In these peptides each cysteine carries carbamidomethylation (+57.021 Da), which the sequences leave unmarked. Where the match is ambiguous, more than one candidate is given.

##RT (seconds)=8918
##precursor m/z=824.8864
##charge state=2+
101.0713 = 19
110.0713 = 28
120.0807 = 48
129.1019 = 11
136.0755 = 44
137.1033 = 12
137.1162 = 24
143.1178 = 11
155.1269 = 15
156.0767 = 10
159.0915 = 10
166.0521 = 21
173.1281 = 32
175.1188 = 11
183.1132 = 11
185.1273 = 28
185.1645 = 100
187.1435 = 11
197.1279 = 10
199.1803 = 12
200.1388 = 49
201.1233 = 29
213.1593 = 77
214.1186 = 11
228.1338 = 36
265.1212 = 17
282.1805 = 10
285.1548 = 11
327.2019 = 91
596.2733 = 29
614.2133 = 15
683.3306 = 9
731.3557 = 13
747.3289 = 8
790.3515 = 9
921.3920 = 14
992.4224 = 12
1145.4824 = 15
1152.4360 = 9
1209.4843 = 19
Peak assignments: 166.0521 (y_1 +M(ox)) | 265.1212 (y_2 +V) | 596.2733 (y_5 +PSF) | 790.3515 (y_7 +GH) | 921.3920 (y_8 +M) | 992.4224 (y_9 +A) | 1209.4843 (y_11 +GC) | 213.1593 (b_2 +LV) | 327.2019 (b_3 +N) | 201.1233 (y_2-CH4SO) | 1145.4824 (y_11-CH4SO) | 185.1645 (a_2) | 200.1388 (int. NL-CO) | 214.1186 (int. VN) | 228.1338 (int. NL) | 285.1548 (int. NLG) | 110.0713 (immonium H) | 120.0807 (immonium F)
Peptide: LVNLGCAMGHPSFVM(ox)
Confidence: 99%
Lower-ranked matches: none
Molecular formula: C71H113N19O20S3 | Monoisotopic mass: 1647.7571 Da | Error: +0.7 ppm | Backbone bonds with an ion: 9 of 14 | From protein: Adenosylhomocysteinase (AHCY, P23526) | Taxon: Homo sapiens | Order taken from the database: L1-V2, G5-C6, G9-H10, P11-F13

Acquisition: In terms of species, the sample is from Homo sapiens. Conditions of this sample: material: formalin-fixed paraffin-embedded tumor tissue; clinical group: diffuse large B-cell lymphoma; mixed: patient tumor and super-SILAC cell line standard; extract: tryptic peptides, strong anion exchange fractionation. Precursor fragmentation: HCD.